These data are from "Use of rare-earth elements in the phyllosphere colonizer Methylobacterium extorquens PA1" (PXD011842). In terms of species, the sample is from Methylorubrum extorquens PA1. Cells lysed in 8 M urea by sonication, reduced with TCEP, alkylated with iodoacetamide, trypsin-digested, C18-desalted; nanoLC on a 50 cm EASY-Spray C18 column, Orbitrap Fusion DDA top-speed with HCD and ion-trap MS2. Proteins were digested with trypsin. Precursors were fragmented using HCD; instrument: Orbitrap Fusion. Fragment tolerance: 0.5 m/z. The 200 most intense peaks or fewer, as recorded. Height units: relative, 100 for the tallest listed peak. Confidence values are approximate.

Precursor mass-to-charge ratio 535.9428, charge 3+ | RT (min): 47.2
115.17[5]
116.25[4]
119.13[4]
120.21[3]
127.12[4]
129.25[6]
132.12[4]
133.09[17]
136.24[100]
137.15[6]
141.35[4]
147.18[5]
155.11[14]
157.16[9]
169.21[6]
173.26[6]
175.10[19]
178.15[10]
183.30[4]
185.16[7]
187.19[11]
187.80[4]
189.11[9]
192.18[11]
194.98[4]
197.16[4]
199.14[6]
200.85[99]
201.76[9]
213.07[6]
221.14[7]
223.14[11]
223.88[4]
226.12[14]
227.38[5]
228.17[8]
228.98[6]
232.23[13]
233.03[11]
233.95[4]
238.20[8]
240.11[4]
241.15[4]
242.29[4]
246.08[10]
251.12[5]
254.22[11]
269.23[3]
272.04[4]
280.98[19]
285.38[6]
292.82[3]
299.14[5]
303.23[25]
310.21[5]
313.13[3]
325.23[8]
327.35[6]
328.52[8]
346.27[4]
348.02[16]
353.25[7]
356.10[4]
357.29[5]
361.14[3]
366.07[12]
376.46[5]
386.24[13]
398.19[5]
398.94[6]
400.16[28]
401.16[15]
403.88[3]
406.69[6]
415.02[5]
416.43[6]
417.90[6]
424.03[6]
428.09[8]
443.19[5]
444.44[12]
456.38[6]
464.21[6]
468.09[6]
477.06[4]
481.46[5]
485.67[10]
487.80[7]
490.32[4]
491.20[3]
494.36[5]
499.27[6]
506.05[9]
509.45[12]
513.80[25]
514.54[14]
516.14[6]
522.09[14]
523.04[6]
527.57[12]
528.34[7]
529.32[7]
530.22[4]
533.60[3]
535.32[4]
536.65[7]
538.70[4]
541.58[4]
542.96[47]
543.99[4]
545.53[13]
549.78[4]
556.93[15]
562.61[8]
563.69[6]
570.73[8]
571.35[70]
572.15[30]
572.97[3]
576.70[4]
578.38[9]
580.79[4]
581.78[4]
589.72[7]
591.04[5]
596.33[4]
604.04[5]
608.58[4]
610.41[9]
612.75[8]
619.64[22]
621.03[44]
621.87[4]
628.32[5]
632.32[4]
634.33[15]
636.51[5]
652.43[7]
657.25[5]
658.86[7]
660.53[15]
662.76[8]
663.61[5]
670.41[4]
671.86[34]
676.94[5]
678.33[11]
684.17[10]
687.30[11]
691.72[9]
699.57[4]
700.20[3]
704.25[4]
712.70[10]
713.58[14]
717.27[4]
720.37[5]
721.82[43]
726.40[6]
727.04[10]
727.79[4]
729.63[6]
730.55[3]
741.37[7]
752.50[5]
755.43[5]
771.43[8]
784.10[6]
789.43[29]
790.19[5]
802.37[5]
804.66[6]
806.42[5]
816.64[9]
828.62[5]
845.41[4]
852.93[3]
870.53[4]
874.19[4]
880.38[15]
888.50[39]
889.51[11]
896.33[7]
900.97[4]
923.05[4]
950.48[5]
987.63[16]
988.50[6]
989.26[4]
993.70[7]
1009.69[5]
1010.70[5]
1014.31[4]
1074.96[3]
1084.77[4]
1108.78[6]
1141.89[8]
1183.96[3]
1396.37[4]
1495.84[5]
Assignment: YSDVGPVVEDELKR
Confidence: near certain, 99%
Mods: none | Formula: C70H112N18O25 | Cleavages seen: 11 of 13 | Neutral mass: 1604.807 Da | Stretches of unproven order: D10-L12
Peak assignments: [(136.24, "Imm-Y"), (157.16, "y1-H2O"), (175.10, "y1"), (223.14, "a2"), (251.12, "b2"), (303.23, "y2"), (366.07, "b3"), (542.96, "y9²⁺"), (571.35, "y10²⁺"), (621.03, "y11²⁺"), (660.53, "y5"), (678.33, "y12²⁺"), (721.82, "y13²⁺"), (771.43, "y6-H2O"), (789.43, "y6"), (888.50, "y7"), (889.51, "y7 iso1"), (987.63, "y8"), (988.50, "y8 iso1")]